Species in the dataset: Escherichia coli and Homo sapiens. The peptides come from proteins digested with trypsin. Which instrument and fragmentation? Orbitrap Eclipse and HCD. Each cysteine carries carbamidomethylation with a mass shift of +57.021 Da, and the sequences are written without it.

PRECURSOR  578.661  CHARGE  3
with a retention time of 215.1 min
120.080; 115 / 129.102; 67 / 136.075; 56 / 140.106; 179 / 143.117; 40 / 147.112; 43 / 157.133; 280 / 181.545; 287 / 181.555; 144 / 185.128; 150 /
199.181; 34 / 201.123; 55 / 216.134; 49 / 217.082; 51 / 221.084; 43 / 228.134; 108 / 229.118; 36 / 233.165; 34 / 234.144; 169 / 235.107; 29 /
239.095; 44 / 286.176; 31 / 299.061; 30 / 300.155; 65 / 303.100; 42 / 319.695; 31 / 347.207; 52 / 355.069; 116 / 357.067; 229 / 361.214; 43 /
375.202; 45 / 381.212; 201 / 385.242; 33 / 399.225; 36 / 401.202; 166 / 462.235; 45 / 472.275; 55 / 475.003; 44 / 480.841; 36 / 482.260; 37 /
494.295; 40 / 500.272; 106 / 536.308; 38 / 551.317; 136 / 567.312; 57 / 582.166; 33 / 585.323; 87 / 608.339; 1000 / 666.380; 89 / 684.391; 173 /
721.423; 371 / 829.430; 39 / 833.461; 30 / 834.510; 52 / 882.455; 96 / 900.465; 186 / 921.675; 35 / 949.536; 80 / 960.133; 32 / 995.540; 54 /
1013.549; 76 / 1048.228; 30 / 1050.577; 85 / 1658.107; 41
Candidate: ALTDK[Propionyl]VTDLLGGLFSK
Estimated confidence: very likely, 90%
PTMs: propionylation on K5 | Calculated monoisotopic mass: 1732.9611 Da | Cleavages seen: 14 of 15 | Protein: Mitochondrial import inner membrane translocase subunit TIM44 (TIMM44, O43615) | Precursor neutral mass: 1732.961 Da | Order not fixed by the main ion series: A1-L2
Labelled peaks: 147.112 -> y1 | 234.144 -> y2 | 381.212 -> y3 | 494.295 -> y4 | 551.317 -> y5 | 608.339 -> y6 | 721.423 -> y7 | 361.214 -> y7^2 | 834.510 -> y8 | 949.536 -> y9 | 1050.577 -> y10 | 185.128 -> b2 | 286.176 -> b3 | 401.202 -> b4 | 585.323 -> b5 | 684.391 -> b6 | 900.465 -> b8 | 1013.549 -> b9 | 129.102 -> y1-H2O | 216.134 -> y2-H2O | 567.312 -> b5-H2O | 666.380 -> b6-H2O | 882.455 -> b8-H2O | 995.540 -> b9-H2O | 157.133 -> a2 | 201.123 -> int VT | 217.082 -> int TD | 228.134 -> int LGG | 229.118 -> int DL | 235.107 -> int FS | 300.155 -> int DK[Propionyl] | 375.202 -> int GGLF | 385.242 -> int K[Propionyl]VT | 399.225 -> int DK[Propionyl]V | 500.272 -> int TDK[Propionyl]V | 120.080 -> F immonium